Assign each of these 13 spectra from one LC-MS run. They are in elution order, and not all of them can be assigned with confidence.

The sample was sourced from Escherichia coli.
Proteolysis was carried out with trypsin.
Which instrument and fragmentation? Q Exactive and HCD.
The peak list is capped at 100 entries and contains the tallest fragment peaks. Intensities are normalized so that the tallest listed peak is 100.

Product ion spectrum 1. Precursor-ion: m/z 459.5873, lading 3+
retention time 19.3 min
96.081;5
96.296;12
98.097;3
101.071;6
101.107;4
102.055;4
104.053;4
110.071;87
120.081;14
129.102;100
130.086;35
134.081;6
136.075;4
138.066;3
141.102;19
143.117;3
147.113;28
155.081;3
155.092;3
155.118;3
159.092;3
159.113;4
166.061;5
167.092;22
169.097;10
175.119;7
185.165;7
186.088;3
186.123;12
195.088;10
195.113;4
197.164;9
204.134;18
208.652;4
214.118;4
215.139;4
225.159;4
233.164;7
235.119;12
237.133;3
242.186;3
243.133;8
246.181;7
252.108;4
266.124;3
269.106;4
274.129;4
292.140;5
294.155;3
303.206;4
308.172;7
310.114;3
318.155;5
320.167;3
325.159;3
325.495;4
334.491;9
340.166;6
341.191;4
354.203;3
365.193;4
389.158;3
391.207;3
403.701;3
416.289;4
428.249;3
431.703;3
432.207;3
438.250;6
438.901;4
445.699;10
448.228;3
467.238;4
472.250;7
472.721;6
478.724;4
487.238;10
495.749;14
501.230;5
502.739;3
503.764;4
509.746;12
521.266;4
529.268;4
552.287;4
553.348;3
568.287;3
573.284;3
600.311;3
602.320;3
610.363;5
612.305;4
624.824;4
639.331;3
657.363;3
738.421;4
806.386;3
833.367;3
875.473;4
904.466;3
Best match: KLEMHQGH[Carbamidomethyl]LVK
Probability: 75%
Ion assignments: imm Q at 101.07, a1 at 101.11, imm E at 102.06, imm M at 104.05, imm H at 110.07, y1-H2O at 129.10, y1-NH3 at 130.09, y1 at 147.11, b2-NH3 at 225.16, b2 at 242.19, y2 at 246.18, b5 2+ at 320.17, b3-NH3 at 354.20, internal GH[Carbamidomethyl]L at 365.19, b7-H2O 2+ at 403.70, y7 2+ at 438.25, b8-NH3 2+ at 501.23, y8 2+ at 503.76, b8 2+ at 509.75, y4 at 553.35, y9 2+ at 568.29, y5 at 610.36, y10 2+ at 624.82, b5 at 639.33, y6 at 738.42, b7-H2O at 806.39, y7 at 875.47

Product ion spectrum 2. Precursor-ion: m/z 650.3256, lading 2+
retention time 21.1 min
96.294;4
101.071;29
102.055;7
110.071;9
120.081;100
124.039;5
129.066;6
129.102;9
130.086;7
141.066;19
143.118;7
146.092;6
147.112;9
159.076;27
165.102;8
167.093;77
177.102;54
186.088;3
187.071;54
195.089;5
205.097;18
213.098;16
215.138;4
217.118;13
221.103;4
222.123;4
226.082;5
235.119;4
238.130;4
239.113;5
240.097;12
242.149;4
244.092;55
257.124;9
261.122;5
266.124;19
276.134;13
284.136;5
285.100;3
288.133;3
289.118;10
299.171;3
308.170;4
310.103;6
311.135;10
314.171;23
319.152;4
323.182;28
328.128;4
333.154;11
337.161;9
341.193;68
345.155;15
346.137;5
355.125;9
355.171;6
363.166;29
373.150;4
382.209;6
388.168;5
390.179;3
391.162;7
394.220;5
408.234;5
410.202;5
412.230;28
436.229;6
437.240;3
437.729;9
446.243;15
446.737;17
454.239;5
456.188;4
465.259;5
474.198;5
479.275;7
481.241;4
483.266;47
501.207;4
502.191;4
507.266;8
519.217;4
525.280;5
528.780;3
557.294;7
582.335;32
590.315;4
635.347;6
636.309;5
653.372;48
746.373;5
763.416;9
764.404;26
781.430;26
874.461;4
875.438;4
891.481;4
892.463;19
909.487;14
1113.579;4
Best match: GEGFQQAVAAH[Carbamidomethyl]K
Probability: 90%
Source protein: Ribose import binding protein RbsB (rbsB, P02925) | Organism: Escherichia coli
Ion assignments: imm Q at 101.07, imm E at 102.06, imm H at 110.07, imm F at 120.08, y1-H2O at 129.10, y1-NH3 at 130.09, y1 at 147.11, a2 at 159.08, internal GF-CO at 177.10, b2 at 187.07, internal GF at 205.10, b3-H2O at 226.08, internal AH[Carbamidomethyl]-CO at 238.13, internal AVA at 242.15, b3 at 244.09, internal QQ at 257.12, internal AH[Carbamidomethyl] at 266.12, internal FQ at 276.13, internal QAV at 299.17, y2-H2O at 323.18, internal GFQ at 333.15, internal AAH[Carbamidomethyl] at 337.16, y2 at 341.19, a4 at 363.17, b4-H2O at 373.15, b4 at 391.16, y3-H2O at 394.22, y3 at 412.23, internal VAAH[Carbamidomethyl] at 436.23, y8-NH3 2+ at 446.74, y4-H2O at 465.26, y4 at 483.27, b5-H2O at 501.21, b5-NH3 at 502.19, b5 at 519.22, y9 2+ at 528.78, y10 2+ at 557.29, y5 at 582.34, y6 at 653.37, y7-NH3 at 764.40, y7 at 781.43, y8-NH3 at 892.46, y8 at 909.49, y10 at 1113.58

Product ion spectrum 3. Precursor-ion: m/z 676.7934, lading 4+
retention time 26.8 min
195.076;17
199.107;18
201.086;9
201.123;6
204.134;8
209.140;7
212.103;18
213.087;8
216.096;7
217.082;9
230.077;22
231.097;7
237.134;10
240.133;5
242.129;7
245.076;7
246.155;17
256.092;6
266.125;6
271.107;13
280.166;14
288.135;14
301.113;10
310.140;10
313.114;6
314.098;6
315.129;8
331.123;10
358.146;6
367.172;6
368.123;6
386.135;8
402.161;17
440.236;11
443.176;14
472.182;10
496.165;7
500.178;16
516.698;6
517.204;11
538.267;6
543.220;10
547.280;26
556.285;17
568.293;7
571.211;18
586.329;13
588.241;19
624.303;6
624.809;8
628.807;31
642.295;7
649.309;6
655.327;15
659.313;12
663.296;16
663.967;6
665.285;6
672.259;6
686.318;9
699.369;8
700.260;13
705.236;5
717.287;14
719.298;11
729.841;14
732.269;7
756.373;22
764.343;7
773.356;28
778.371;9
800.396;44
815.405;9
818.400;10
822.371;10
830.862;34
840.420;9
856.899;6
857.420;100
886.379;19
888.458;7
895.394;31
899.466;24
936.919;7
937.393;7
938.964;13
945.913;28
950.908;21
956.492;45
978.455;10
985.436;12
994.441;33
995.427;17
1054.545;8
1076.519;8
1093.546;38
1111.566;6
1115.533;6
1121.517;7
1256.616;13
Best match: WTDNAEPTEDSSDYHVTTSQH[Carbamidomethyl]AR
Probability: 90%
Source protein: Translation initiation factor IF-2 (infB, P0A706) | Organism: Escherichia coli
Ion assignments: internal PT at 199.11, internal AE at 201.09, internal VT at 201.12, internal HV-CO at 209.14, internal TE-H2O at 213.09, internal SQ at 216.10, internal TD at 217.08, internal DN at 230.08, internal TE at 231.10, internal HV at 237.13, internal ED at 245.08, y2 at 246.16, internal H[Carbamidomethyl]A at 266.13, b2 at 288.14, internal DNA at 301.11, internal TDN-H2O at 313.11, internal NAE at 315.13, internal TDN at 331.12, internal TDNA at 402.16, y3 at 440.24, internal PTED at 443.18, b4-NH3 at 500.18, b4 at 517.20, y9-H2O 2+ at 538.27, y9 2+ at 547.28, y4 at 568.29, b5-NH3 at 571.21, b5 at 588.24, y10 2+ at 628.81, y5 at 655.33, y17 3+ at 663.30, y11 2+ at 686.32, b6-NH3 at 700.26, b6 at 717.29, y12 2+ at 729.84, y6 at 756.37, y13-H2O 2+ at 764.34, y13 2+ at 773.36, y14 2+ at 830.86, y7 at 857.42, y15-H2O 2+ at 886.38, y15 2+ at 895.39, y16-H2O 2+ at 936.92, y16-NH3 2+ at 937.39, y16 2+ at 945.91, y8 at 956.49, y17-H2O 2+ at 985.44, y17 2+ at 994.44, y9-NH3 at 1076.52, y9 at 1093.55, y10 at 1256.62

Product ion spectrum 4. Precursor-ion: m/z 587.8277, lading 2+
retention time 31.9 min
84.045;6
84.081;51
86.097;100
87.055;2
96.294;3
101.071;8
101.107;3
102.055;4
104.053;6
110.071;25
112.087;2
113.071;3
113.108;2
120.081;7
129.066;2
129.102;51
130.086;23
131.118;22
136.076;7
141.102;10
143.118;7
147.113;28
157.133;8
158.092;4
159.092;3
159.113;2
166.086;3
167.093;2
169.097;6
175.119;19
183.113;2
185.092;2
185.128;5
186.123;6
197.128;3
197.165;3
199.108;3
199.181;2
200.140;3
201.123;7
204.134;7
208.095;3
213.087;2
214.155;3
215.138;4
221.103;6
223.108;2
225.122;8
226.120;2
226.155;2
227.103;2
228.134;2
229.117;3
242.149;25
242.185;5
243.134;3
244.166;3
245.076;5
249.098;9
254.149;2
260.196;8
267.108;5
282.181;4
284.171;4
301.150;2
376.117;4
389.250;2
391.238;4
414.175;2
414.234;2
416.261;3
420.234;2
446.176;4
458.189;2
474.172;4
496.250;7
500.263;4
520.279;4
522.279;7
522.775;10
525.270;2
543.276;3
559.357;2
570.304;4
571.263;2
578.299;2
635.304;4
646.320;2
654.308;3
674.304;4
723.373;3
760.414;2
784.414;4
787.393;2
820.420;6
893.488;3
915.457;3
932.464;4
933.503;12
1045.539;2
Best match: LQLK[Carbamidomethyl]DEMLK
Probability: 75%
Ion assignments: imm E-H2O at 84.05, imm K-NH3 at 84.08, imm L/I at 86.10, imm Q at 101.07, imm K at 101.11, imm E at 102.06, imm M at 104.05, y1-H2O at 129.10, y1-NH3 at 130.09, y1 at 147.11, a2 at 214.16, b2-NH3 at 225.12, b2 at 242.15, y2-H2O at 242.19, y2 at 260.20, internal DEM at 376.12, y3 at 391.24, internal LK[Carbamidomethyl]D at 414.23, y4 at 520.28, y8-H2O 2+ at 522.28, y8-NH3 2+ at 522.78, internal LK[Carbamidomethyl]DE at 543.28, y5 at 635.30, b6 at 784.41, y6 at 820.42, b7 at 915.46, y7 at 933.50

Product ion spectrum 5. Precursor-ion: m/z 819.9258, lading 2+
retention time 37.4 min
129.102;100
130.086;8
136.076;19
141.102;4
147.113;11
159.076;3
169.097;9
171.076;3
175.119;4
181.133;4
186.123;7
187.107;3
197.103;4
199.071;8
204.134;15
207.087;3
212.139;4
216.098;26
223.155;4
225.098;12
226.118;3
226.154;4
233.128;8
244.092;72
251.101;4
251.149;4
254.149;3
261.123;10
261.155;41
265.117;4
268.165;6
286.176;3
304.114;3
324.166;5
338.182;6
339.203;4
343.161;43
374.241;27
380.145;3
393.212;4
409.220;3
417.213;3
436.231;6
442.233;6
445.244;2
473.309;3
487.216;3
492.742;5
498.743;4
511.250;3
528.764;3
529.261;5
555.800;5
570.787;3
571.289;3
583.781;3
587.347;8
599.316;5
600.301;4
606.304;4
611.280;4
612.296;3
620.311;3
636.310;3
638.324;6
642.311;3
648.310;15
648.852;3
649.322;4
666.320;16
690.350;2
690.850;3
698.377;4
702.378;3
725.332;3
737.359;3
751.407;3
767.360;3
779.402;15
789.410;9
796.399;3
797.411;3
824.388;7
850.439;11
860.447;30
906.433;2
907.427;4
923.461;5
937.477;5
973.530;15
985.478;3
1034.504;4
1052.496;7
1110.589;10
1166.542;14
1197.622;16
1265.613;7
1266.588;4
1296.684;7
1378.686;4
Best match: [Carbamidomethyl]-GEVVSHIASDNVLGGK
Probability: 70%
Ion assignments: y1-H2O at 129.10, y1-NH3 at 130.09, y1 at 147.11, internal AS at 159.08, y2-H2O at 186.12, y2-NH3 at 187.11, internal SH-CO at 197.10, y2 at 204.13, internal SH-H2O at 207.09, a2 at 216.10, internal HI-CO at 223.16, internal SH at 225.10, b2 at 244.09, internal HI at 251.15, y3 at 261.16, internal VVS-H2O at 268.17, internal VVS at 286.18, internal VSH at 324.17, internal SHI at 338.18, b3 at 343.16, y4 at 374.24, internal SHIA at 409.22, b4 at 442.23, y5 at 473.31, b5-H2O at 511.25, b5 at 529.26, y11 2+ at 555.80, b11 2+ at 583.78, y6 at 587.35, y12 2+ at 599.32, a6 at 638.32, b6-H2O at 648.31, y13 2+ at 648.85, b6 at 666.32, y14 2+ at 698.38, y7 at 702.38, a7 at 751.41, b7 at 779.40, y8 at 789.41, b8 at 850.44, y9 at 860.45, b9 at 937.48, y10 at 973.53, b10 at 1052.50, y11 at 1110.59, b11 at 1166.54, y12 at 1197.62, b12 at 1265.61, y13 at 1296.68, b13 at 1378.69

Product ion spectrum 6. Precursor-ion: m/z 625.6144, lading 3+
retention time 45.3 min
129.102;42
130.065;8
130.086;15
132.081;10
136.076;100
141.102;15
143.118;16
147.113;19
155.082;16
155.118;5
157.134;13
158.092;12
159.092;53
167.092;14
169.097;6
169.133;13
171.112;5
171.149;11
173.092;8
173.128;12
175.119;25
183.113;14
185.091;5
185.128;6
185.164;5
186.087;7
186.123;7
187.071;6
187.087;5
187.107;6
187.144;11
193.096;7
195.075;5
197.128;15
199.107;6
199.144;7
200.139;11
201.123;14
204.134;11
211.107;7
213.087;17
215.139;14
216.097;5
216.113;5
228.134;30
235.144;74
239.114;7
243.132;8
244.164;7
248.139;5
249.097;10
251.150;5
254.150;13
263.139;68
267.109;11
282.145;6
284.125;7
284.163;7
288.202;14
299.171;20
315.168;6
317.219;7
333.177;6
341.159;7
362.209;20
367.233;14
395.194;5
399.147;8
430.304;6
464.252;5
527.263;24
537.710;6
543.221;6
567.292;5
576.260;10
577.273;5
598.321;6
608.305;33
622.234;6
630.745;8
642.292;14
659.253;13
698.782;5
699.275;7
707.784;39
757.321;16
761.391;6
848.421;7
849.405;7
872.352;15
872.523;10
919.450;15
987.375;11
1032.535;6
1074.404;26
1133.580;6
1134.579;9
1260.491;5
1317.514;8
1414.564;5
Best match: YVVVPGWSDDDDSAH[Carbamidomethyl]R
Probability: 70%
Ion assignments: imm Y at 136.08, internal PG at 155.08, y1-NH3 at 158.09, imm W at 159.09, internal VP-CO at 169.13, internal VV-CO at 171.15, y1 at 175.12, internal VP at 197.13, internal VV at 199.14, a2 at 235.14, internal VPG at 254.15, b2 at 263.14, internal PGW at 341.16, b3 at 362.21, y4 at 527.26, y9 2+ at 537.71, internal PGWSD at 543.22, y10-NH3 2+ at 622.23, y10 2+ at 630.75, y5 at 642.29, y11 2+ at 659.25, y12-H2O 2+ at 698.78, y12-NH3 2+ at 699.28, y12 2+ at 707.78, y6 at 757.32, y7 at 872.35, y8 at 987.38, y9 at 1074.40, y10 at 1260.49, y11 at 1317.51, y12 at 1414.56

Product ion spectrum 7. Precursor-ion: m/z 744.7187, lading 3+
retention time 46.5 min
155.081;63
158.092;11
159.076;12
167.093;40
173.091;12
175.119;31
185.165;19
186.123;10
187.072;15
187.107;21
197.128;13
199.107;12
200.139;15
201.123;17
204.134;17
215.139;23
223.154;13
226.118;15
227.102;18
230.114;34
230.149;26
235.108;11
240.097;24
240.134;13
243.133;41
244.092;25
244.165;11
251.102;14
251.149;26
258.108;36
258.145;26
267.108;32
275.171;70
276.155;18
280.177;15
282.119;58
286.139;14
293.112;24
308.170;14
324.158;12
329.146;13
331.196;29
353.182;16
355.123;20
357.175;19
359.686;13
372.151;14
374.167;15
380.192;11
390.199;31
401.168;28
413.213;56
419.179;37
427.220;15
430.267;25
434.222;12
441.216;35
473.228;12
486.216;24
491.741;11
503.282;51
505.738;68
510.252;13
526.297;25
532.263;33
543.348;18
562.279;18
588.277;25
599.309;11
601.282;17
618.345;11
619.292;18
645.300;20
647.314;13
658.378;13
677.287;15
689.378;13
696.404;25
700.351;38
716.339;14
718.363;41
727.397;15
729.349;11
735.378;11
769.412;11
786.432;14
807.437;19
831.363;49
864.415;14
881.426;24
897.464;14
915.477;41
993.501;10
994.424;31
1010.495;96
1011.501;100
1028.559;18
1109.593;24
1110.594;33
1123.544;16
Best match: [Carbamidomethyl]-SHHISVYEIVGEQGLLHEK
Probability: 35%
Next best: SH[Carbamidomethyl]HISVYEIVGEQGLLHEK, 35%
The fragments leave the site open.
Ion assignments (first sequence): y2-H2O at 258.15, y2 at 276.16, b2 at 282.12, internal VGE at 286.14, b6 2+ at 359.69, internal GEQG at 372.15, internal LHE at 380.19, b3-H2O at 401.17, y3 at 413.21, b3 at 419.18, b7 2+ at 441.22, b8 2+ at 505.74, y4 at 526.30, b4 at 532.26, b9 2+ at 562.28, b5-H2O at 601.28, b5 at 619.29, y6 at 696.40, b6-H2O at 700.35, b6 at 718.36, y14 2+ at 807.44, b7 at 881.43, y9-NH3 at 993.50, y10 at 1109.59, b9 at 1123.54

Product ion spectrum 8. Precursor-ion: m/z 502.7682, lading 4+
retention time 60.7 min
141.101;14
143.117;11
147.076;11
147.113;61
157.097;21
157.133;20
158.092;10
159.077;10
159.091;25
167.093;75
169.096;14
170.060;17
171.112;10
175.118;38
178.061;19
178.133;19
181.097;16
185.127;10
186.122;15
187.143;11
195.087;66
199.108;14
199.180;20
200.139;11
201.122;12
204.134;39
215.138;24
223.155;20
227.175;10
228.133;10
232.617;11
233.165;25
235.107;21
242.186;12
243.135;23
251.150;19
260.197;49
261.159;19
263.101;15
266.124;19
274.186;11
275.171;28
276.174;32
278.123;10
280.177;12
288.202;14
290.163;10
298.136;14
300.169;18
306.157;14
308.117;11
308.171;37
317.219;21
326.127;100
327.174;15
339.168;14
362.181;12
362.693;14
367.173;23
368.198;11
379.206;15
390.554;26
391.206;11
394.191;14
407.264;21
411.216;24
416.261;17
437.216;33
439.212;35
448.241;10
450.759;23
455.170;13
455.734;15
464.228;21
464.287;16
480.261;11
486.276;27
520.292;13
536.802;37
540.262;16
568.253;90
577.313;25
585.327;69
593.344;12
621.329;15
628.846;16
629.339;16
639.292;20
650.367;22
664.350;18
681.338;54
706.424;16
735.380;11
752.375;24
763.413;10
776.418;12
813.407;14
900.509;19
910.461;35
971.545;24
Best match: MGHIELASPTAH[Carbamidomethyl]IWFLK
Probability: 90%
Source protein: DNA-directed RNA polymerase subunit beta' (rpoC, P0A8T8) | Organism: Escherichia coli
Ion assignments: y1 at 147.11, imm W at 159.09, y3 2+ at 204.13, y2-H2O at 242.19, y2 at 260.20, a3 at 298.14, b3-H2O at 308.12, internal GHI at 308.17, b3 at 326.13, internal TAH[Carbamidomethyl] at 367.17, internal AH[Carbamidomethyl]I at 379.21, y9 3+ at 390.55, y3 at 407.26, a4 at 411.22, internal GHIE at 437.22, b4 at 439.21, y6 2+ at 450.76, internal PTAH[Carbamidomethyl] at 464.23, y7 2+ at 486.28, y8 2+ at 536.80, a5 at 540.26, b5 at 568.25, y9 2+ at 585.33, y4 at 593.34, y10 2+ at 628.85, b6 at 681.34, y5 at 706.42, b7 at 752.38, y13-H2O 2+ at 776.42, y6 at 900.51, y7 at 971.55

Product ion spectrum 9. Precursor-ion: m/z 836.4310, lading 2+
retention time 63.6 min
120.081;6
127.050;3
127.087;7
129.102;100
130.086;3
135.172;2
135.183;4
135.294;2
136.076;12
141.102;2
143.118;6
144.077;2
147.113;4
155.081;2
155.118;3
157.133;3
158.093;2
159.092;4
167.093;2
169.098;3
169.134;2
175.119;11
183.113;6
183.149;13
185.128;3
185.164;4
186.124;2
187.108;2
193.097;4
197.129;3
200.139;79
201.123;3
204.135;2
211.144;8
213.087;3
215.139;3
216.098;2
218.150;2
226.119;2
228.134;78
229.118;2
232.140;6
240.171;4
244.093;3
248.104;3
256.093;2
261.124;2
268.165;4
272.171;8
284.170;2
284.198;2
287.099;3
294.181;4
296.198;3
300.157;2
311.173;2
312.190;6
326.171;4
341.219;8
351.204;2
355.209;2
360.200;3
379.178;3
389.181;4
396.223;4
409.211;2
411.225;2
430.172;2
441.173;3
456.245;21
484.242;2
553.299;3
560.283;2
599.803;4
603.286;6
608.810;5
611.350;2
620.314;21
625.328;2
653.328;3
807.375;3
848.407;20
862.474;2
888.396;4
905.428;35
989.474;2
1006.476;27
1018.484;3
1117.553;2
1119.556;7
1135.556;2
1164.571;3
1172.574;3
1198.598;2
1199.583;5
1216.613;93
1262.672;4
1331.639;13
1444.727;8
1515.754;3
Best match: [Carbamidomethyl]-VALDPLTGPMPYQGR
Probability: 85%
Source protein: Succinate--CoA ligase [ADP-forming] subunit beta (sucC, P0A838) | Organism: Escherichia coli
Ion assignments: internal GP-CO at 127.09, a1 at 129.10, imm Y at 136.08, internal GP at 155.08, internal AL-CO at 157.13, y1-NH3 at 158.09, y1 at 175.12, internal PL-CO at 183.15, internal AL at 185.13, internal LT-H2O at 197.13, a2 at 200.14, internal LD-CO at 201.12, internal PL at 211.14, internal DP at 213.09, internal LT at 215.14, b2 at 228.13, internal LD at 229.12, y2 at 232.14, internal PY at 261.12, internal PLT-H2O at 294.18, internal ALD at 300.16, internal PLT at 312.19, internal LDP at 326.17, b3 at 341.22, y3 at 360.20, internal PYQ at 389.18, b4 at 456.25, b5 at 553.30, y10 2+ at 560.28, y11-H2O 2+ at 599.80, y5-NH3 at 603.29, y11 2+ at 608.81, y5 at 620.31, y7 at 848.41, y8-NH3 at 888.40, y8 at 905.43, y9 at 1006.48, y10 at 1119.56, y11-H2O at 1198.60, y11-NH3 at 1199.58, y11 at 1216.61, y12 at 1331.64, y13 at 1444.73, y14 at 1515.75

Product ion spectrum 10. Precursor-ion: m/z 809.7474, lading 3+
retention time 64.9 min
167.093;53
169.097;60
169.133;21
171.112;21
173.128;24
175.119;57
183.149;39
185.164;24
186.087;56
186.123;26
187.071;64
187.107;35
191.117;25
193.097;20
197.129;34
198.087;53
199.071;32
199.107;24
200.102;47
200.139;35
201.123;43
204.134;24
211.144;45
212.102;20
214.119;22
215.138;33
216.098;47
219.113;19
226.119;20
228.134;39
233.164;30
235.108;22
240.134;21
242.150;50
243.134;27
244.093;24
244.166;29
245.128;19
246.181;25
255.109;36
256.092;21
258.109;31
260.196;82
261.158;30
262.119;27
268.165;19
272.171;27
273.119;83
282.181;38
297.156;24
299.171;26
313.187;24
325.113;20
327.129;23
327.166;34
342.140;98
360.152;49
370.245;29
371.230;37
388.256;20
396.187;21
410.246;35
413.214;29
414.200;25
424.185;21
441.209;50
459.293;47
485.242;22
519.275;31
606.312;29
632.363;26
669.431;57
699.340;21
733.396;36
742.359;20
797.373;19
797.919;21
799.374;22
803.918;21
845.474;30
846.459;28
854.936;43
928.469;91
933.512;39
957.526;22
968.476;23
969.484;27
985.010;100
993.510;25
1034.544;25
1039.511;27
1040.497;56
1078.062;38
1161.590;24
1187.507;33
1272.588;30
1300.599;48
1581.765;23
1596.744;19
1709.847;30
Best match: SGQSVIFNESVDH[Carbamidomethyl]GPFPLAQLK
Probability: 65%
Next best: SGQSVIFNESVD[Carbamidomethyl]HGPFPLAQLK, 10%
The fragments leave the site open.
Ion assignments (first sequence): a3 at 245.13, b3-H2O at 255.11, b3-NH3 at 256.09, y2 at 260.20, b3 at 273.12, internal PLA at 282.18, internal LAQ at 313.19, b4-H2O at 342.14, b4 at 360.15, y3-H2O at 370.25, y3-NH3 at 371.23, y3 at 388.26, b5-H2O at 441.21, y4 at 459.29, y6 at 669.43, y13 2+ at 733.40, b15-H2O 2+ at 797.37, y14 2+ at 797.92, y15 2+ at 854.94, y16 2+ at 928.47, y17 2+ at 985.01, y18 2+ at 1034.54, y19 2+ at 1078.06, y21-H2O 2+ at 1161.59

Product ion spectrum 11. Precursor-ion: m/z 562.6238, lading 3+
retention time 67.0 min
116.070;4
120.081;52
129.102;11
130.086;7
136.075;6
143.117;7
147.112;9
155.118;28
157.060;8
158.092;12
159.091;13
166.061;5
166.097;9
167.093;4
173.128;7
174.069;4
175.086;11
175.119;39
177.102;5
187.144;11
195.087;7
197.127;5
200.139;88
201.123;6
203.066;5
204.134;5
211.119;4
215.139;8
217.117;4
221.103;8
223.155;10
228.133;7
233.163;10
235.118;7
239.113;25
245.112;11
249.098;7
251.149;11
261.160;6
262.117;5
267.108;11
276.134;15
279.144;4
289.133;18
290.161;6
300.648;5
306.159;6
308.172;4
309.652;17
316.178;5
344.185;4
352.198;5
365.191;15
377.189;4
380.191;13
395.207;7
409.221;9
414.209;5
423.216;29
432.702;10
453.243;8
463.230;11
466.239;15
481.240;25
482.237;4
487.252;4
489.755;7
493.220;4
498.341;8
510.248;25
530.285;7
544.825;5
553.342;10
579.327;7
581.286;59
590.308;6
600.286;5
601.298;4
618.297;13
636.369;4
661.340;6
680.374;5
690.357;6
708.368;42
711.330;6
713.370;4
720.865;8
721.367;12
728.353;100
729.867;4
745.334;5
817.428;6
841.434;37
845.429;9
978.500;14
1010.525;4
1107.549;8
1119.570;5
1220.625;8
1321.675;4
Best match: [Carbamidomethyl]-GIHTLEHLFAGFMR
Probability: 75%
Ion assignments: imm F at 120.08, y1-NH3 at 158.09, y1 at 175.12, internal TL-CO at 187.14, internal TL-H2O at 197.13, a2 at 200.14, internal HT-CO at 211.12, internal TL at 215.14, internal HT-H2O at 221.10, internal IH-CO at 223.16, b2 at 228.13, internal LF-CO at 233.16, internal HT at 239.11, internal EH-H2O at 249.10, internal IH at 251.15, internal LF at 261.16, internal EH at 267.11, internal FAG at 276.13, y2-NH3 at 289.13, b5 2+ at 290.16, y2 at 306.16, internal IHT at 352.20, b3 at 365.19, internal LEH at 380.19, b7-H2O 2+ at 414.21, b7 2+ at 423.22, b4 at 466.24, y8-NH3 2+ at 481.24, y8 2+ at 489.76, y4-NH3 at 493.22, y4 at 510.25, b5 at 579.33, y5 at 581.29, y11 2+ at 661.34, a6 at 680.37, b6-H2O at 690.36, b6 at 708.37, y6-NH3 at 711.33, y12-H2O 2+ at 720.87, y12-NH3 2+ at 721.37, y6 at 728.35, y12 2+ at 729.87, a7 at 817.43, y7 at 841.43, b7 at 845.43, y8 at 978.50, y9 at 1107.55, y10 at 1220.63, y11 at 1321.68

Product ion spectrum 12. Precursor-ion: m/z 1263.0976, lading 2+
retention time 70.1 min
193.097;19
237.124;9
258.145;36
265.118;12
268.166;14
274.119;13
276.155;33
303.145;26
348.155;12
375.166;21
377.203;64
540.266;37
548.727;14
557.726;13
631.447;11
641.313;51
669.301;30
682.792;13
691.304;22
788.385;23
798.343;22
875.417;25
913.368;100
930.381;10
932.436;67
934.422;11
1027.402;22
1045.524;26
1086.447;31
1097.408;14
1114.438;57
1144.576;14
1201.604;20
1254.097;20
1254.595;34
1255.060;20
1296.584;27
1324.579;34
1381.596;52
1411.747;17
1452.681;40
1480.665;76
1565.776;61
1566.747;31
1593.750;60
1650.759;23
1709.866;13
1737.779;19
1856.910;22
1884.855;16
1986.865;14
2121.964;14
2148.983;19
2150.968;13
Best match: [Carbamidomethyl]-YRYEEDNSPLGVIGSFTYTEK
Probability: 35%
Next best: YRYE[Carbamidomethyl]EDNSPLGVIGSFTYTEK, 25%
The fragments leave the site open.
Ion assignments (first sequence): a1 at 193.10, internal TY-CO at 237.12, y2-H2O at 258.15, internal TY at 265.12, internal PLG at 268.17, y2 at 276.16, y3 at 377.20, b3 at 540.27, y5 at 641.31, b4 at 669.30, b11-NH3 2+ at 682.79, b11 2+ at 691.30, y6 at 788.39, b5 at 798.34, y7 at 875.42, b6 at 913.37, y8 at 932.44, b16-NH3 2+ at 934.42, b7 at 1027.40, y9 at 1045.52, a8 at 1086.45, b8-NH3 at 1097.41, b8 at 1114.44, y10 at 1144.58, y11 at 1201.60, p-H2O 2+ at 1254.10, p-NH3 2+ at 1254.60, a10 at 1296.58, b10 at 1324.58, b11 at 1381.60, y13 at 1411.75, a12 at 1452.68, b12 at 1480.67, b13 at 1593.75, b14 at 1650.76, y16-H2O at 1709.87, b15 at 1737.78, y17 at 1856.91, b16 at 1884.86, b18 at 2148.98

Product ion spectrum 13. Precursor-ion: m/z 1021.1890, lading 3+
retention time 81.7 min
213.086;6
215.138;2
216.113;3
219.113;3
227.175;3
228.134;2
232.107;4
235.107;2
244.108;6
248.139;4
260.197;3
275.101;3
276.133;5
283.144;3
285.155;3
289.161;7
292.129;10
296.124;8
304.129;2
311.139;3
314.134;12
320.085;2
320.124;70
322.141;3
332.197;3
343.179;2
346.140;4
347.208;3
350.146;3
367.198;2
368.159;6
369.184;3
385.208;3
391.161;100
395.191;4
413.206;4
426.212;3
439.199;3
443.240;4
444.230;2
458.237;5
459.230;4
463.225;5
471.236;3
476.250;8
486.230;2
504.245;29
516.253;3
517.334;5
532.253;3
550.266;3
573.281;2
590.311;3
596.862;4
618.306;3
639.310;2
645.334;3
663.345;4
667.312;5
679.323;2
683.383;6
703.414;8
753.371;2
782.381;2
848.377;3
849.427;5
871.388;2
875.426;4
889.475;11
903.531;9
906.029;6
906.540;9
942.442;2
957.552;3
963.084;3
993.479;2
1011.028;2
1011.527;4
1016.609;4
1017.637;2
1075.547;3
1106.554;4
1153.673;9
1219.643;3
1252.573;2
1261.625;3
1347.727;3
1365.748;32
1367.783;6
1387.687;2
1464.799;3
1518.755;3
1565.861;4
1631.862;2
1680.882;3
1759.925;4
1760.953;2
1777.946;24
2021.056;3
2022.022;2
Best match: [Carbamidomethyl]-FDAIYFGAVGWPDTVPDHISLWGSLLK
Probability: 75%
Ion assignments: internal PD at 213.09, internal GW-CO at 216.11, internal LL at 227.18, internal GAV at 228.13, internal GW at 244.11, y2 at 260.20, internal FGA at 276.13, internal YF-CO at 283.14, internal GAVG at 285.16, a2 at 292.13, internal PDT-H2O at 296.12, internal YF at 311.14, internal PDT at 314.13, b2 at 320.12, internal VGW at 343.18, internal PDH at 350.15, internal YFG at 368.16, b3 at 391.16, internal PDTV at 413.21, internal YFGA at 439.20, a4 at 476.25, b4-H2O at 486.23, b4 at 504.25, y5 at 517.33, a5 at 639.31, internal PDHISL at 663.35, b5 at 667.31, y12 2+ at 683.38, y6 at 703.41, b7 at 871.39, y16 2+ at 889.48, y8 at 903.53, b8 at 942.44, y18 2+ at 1011.03, y18 2+ M+1 at 1011.53, y9 at 1016.61, y10 at 1153.67, y12-H2O at 1347.73, y12 at 1365.75, y13 at 1464.80, y14 at 1565.86, y15 at 1680.88, y16-H2O at 1759.93, y16 at 1777.95, y18 at 2021.06